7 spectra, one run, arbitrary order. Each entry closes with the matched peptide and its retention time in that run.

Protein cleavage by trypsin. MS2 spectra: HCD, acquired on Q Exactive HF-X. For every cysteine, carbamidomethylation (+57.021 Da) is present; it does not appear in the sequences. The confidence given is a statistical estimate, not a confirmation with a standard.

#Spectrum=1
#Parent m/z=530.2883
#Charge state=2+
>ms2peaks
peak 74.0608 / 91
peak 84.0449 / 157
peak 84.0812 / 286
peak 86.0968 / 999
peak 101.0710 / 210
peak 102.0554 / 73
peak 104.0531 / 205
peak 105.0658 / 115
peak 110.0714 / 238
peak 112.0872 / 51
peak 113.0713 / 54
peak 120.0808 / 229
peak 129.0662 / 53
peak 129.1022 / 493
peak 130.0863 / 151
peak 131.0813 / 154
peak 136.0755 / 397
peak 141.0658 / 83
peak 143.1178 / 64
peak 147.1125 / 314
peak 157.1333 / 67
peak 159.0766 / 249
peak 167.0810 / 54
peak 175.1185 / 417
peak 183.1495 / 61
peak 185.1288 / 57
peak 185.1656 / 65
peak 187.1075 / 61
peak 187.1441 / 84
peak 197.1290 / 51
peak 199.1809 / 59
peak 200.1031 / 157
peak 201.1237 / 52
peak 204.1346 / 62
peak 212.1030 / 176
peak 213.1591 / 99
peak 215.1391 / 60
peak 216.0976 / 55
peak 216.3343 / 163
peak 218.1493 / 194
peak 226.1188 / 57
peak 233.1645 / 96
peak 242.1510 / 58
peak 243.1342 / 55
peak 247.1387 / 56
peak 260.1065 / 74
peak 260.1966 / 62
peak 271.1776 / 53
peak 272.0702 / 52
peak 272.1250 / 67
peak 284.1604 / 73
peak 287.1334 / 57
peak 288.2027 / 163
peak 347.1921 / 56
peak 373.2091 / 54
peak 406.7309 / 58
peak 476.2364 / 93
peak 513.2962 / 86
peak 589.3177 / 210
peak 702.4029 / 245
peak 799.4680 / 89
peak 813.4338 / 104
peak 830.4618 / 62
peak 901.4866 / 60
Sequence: ASAQLLEEAK (prob. 99%)
What each peak is: 84.04 is immonium E-H2O; 84.08 is immonium K-NH3; 86.10 is immonium L/I; 101.07 is immonium Q; 102.06 is immonium E; 129.10 is y(1)-H2O; 130.09 is y(1)-NH3; 131.08 is a(2); 141.07 is b(2)-H2O; 147.11 is y(1); 159.08 is b(2); 201.12 is y(2)-NH3; 212.10 is b(3)-H2O; 218.15 is y(2); 287.13 is internal SAQ; 347.19 is y(3); 406.73 is y(7)-H2O++; 476.24 is y(4); 589.32 is y(5); 702.40 is y(6); 813.43 is y(7)-NH3; 830.46 is y(7)
Elution time: 41.8 minutes

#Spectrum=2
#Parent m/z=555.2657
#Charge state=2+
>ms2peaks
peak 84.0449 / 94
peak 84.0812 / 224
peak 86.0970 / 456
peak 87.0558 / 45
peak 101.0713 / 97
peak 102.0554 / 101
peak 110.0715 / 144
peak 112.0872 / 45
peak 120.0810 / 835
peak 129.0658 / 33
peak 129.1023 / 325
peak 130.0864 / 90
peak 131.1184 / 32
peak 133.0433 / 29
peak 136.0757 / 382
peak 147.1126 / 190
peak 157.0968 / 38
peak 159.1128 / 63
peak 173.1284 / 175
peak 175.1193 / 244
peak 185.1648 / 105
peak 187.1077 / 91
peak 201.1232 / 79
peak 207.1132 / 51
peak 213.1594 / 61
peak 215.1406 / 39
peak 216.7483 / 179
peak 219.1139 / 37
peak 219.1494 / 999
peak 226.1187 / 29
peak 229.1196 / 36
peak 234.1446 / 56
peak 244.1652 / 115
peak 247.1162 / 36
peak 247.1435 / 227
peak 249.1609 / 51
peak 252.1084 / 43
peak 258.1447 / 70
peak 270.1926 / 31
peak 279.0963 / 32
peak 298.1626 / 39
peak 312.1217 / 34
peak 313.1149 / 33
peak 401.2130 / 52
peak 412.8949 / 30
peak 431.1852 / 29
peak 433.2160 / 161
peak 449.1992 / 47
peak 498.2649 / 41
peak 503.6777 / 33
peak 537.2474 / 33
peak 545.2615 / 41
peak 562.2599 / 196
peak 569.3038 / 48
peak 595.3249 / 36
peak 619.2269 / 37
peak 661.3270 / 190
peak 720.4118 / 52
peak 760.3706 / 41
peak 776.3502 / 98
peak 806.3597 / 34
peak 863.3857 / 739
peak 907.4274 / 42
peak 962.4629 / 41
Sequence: FVSDVESGNR (prob. 99%)
What each peak is: 84.04 is immonium E-H2O; 87.06 is immonium N; 102.06 is immonium E; 112.09 is immonium R-NH3; 120.08 is immonium F; 159.11 is internal VS-CO; 175.12 is y(1); 187.11 is internal VS; 201.12 is internal VE-CO; 219.15 is a(2); 229.12 is internal VE; 247.14 is b(2); 431.19 is b(4)-H2O; 433.22 is y(4); 449.20 is b(4); 562.26 is y(5); 661.33 is y(6); 776.35 is y(7); 863.39 is y(8); 962.46 is y(9)
Elution time: 31.7 minutes

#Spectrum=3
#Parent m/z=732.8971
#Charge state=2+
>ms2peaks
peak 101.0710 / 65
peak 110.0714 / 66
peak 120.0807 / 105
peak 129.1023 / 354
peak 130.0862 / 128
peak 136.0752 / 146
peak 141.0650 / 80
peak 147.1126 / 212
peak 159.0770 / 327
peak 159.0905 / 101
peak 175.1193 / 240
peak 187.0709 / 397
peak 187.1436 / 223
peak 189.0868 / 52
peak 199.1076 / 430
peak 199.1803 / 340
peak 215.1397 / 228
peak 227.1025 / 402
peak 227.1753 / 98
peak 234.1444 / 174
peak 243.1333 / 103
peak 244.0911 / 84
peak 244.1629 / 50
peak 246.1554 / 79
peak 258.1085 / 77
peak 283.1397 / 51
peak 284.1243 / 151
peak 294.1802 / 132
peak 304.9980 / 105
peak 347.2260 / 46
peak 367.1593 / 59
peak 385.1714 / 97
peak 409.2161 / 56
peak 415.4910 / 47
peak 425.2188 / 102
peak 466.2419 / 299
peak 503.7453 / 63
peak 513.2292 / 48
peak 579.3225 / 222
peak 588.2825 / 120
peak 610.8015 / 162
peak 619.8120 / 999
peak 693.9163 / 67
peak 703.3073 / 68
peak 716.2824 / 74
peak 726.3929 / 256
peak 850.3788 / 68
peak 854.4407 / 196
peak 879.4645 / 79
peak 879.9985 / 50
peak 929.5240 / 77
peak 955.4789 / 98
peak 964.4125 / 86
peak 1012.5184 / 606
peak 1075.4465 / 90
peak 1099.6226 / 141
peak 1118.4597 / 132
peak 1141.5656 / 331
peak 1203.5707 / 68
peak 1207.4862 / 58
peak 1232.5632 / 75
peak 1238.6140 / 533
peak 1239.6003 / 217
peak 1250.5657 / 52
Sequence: LLPEGTQFIGYAR (prob. 99%)
What each peak is: 101.07 is immonium Q; 120.08 is immonium F; 136.08 is immonium Y; 141.07 is internal GT-H2O; 159.08 is internal GT; 175.12 is y(1); 187.07 is internal EG; 199.11 is internal PE-CO; 199.18 is a(2); 227.10 is internal PE; 227.18 is b(2); 246.16 is y(2); 284.12 is internal PEG; 385.17 is internal PEGT; 409.22 is y(3); 466.24 is y(4); 513.23 is internal PEGTQ; 579.32 is y(5); 610.80 is y(11)-H2O++; 619.81 is y(11)++; 726.39 is y(6); 854.44 is y(7); 1012.52 is y(9); 1141.57 is y(10); 1238.61 is y(11)
Elution time: 68.6 minutes

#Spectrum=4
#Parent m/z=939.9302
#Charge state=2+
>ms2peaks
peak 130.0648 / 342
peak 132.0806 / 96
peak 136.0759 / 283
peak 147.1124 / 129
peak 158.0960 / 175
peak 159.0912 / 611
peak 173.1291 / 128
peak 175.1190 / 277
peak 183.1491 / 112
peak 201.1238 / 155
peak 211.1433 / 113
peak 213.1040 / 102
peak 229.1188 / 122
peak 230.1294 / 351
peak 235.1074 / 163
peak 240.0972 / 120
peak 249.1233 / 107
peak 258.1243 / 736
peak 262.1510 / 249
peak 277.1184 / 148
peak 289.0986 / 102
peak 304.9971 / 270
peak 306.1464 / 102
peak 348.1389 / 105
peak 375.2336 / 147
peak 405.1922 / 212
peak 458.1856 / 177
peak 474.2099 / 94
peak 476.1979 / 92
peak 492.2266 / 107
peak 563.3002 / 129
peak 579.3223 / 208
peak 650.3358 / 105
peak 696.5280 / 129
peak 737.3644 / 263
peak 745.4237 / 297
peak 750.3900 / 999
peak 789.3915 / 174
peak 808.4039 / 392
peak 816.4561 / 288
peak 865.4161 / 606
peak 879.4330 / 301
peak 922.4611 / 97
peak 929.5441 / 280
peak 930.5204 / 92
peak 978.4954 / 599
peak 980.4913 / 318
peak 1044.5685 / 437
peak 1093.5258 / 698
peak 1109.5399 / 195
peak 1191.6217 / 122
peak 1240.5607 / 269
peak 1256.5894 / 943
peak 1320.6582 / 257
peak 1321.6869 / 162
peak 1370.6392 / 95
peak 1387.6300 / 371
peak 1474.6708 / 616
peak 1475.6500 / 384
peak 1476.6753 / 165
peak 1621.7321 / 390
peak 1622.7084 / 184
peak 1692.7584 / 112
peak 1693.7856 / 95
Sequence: WAFSMYDLDGNGFISR (prob. 99%)
What each peak is: 136.08 is immonium Y; 159.09 is immonium W; 173.13 is internal IS-CO; 175.12 is y(1); 201.12 is internal IS; 229.12 is internal DL; 230.13 is a(2); 235.11 is internal FS; 258.12 is b(2); 262.15 is y(2); 306.15 is internal AFS; 375.23 is y(3); 405.19 is b(3); 474.21 is b(4)-H2O; 492.23 is b(4); 579.32 is y(5); 750.39 is y(7); 865.42 is y(8); 978.50 is y(9); 1093.53 is y(10); 1256.59 is y(11); 1387.63 is y(12); 1474.67 is y(13); 1621.73 is y(14); 1692.76 is y(15)
Elution time: 90.4 minutes

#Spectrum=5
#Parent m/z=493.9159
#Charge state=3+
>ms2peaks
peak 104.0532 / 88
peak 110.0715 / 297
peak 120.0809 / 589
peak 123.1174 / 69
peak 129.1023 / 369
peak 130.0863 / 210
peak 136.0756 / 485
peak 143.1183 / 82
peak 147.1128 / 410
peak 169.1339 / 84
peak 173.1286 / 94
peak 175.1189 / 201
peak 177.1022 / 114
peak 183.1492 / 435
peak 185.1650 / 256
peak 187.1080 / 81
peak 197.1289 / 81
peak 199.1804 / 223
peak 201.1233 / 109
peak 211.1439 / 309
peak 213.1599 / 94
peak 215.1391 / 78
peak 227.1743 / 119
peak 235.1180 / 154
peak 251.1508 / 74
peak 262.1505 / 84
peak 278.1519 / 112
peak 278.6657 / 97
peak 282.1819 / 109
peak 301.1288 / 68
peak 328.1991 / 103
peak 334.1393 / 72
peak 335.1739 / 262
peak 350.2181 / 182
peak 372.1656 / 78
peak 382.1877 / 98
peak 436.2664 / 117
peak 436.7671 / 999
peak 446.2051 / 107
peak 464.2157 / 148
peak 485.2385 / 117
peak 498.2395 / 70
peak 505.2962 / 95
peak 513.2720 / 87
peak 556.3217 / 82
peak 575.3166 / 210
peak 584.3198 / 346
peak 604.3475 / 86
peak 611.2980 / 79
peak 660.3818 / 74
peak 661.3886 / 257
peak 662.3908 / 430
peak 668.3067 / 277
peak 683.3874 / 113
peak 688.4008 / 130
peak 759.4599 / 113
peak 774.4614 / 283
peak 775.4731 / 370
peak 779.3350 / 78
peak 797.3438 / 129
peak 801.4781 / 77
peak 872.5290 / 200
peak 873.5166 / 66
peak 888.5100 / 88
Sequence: VLHYAVEGFEGMK (prob. 99%)
What each peak is: 104.05 is immonium M; 110.07 is immonium H; 120.08 is immonium F; 129.10 is y(1)-H2O; 130.09 is y(1)-NH3; 136.08 is immonium Y; 147.11 is y(1); 185.17 is a(2); 213.16 is b(2); 278.15 is y(2); 334.14 is internal EGF; 335.17 is y(3); 350.22 is b(3); 372.17 is internal HYA; 446.21 is y(4)-H2O; 464.22 is y(4); 556.32 is a(5); 584.32 is b(5); 668.31 is y(6); 683.39 is b(6); 779.34 is y(7)-H2O; 797.34 is y(7)
Elution time: 58.9 minutes

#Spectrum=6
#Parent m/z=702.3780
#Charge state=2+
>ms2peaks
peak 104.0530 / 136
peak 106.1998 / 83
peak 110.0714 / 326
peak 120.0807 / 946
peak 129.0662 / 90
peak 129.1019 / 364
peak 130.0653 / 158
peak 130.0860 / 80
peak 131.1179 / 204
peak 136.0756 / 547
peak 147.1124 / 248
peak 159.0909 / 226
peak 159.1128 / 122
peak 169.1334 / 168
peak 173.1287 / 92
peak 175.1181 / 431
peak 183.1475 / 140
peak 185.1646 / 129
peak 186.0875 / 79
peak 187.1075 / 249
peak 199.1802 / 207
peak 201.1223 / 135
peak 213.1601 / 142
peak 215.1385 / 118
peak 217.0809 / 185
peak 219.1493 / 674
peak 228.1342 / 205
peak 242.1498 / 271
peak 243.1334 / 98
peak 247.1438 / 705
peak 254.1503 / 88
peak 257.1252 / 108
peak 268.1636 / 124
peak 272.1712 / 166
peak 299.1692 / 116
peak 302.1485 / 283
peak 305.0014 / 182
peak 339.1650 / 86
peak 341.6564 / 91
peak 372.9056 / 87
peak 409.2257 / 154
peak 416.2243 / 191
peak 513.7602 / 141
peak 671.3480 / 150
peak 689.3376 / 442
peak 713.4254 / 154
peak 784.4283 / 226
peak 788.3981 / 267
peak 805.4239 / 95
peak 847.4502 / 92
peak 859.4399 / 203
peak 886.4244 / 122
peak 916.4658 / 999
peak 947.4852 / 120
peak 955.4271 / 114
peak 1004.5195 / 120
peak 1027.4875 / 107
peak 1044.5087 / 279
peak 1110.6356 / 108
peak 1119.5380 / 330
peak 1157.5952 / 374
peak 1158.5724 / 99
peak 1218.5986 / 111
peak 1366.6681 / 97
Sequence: FVLQGAVSWGSPR (prob. 99%)
What each peak is: 120.08 is immonium F; 129.07 is internal GA; 159.09 is immonium W; 159.11 is internal VS-CO; 175.12 is y(1); 185.16 is internal VL-CO; 186.09 is internal QG; 187.11 is internal VS; 213.16 is internal VL; 219.15 is a(2); 228.13 is internal GAV; 242.15 is internal LQ; 247.14 is b(2); 257.13 is internal QGA; 272.17 is y(2); 299.17 is internal LQG; 416.22 is y(4); 513.76 is y(10)-H2O++; 689.34 is y(6); 784.43 is b(8)-H2O; 788.40 is y(7); 859.44 is y(8); 916.47 is y(9); 1027.49 is y(10)-NH3; 1044.51 is y(10); 1157.60 is y(11)
Elution time: 71.6 minutes

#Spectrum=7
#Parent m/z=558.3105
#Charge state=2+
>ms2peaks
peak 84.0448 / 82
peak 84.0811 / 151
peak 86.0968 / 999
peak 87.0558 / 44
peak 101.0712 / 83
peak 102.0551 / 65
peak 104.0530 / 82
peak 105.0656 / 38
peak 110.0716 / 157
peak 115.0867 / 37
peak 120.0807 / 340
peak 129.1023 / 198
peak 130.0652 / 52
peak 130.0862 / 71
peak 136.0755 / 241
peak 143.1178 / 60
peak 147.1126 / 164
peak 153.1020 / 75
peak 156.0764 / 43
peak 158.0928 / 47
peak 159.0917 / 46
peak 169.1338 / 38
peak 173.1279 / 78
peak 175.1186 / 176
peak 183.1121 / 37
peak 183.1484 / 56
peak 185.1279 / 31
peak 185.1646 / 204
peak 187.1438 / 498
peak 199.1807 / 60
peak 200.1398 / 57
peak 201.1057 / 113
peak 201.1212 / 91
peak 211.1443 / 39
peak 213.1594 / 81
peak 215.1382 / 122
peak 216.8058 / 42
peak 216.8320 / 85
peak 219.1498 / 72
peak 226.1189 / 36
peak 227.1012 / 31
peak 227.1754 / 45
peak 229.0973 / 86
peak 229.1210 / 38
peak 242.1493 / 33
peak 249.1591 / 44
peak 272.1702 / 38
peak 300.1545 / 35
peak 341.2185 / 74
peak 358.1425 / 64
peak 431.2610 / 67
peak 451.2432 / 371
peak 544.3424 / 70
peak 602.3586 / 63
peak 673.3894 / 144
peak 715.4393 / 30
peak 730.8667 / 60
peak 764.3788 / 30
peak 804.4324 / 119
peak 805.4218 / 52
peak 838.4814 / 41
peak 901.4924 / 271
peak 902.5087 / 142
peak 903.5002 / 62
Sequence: TLPMEIGNLK (prob. 99%)
What each peak is: 84.04 is immonium E-H2O; 84.08 is immonium K-NH3; 86.10 is immonium L/I; 87.06 is immonium N; 102.06 is immonium E; 104.05 is immonium M; 129.10 is y(1)-H2O; 130.09 is y(1)-NH3; 147.11 is y(1); 183.15 is internal LP-CO; 187.14 is a(2); 211.14 is internal LP; 215.14 is b(2); 300.15 is internal EIG; 358.14 is internal PME; 431.26 is y(4); 451.24 is y(8)++; 544.34 is y(5); 673.39 is y(6); 804.43 is y(7); 901.49 is y(8)
Elution time: 65.6 minutes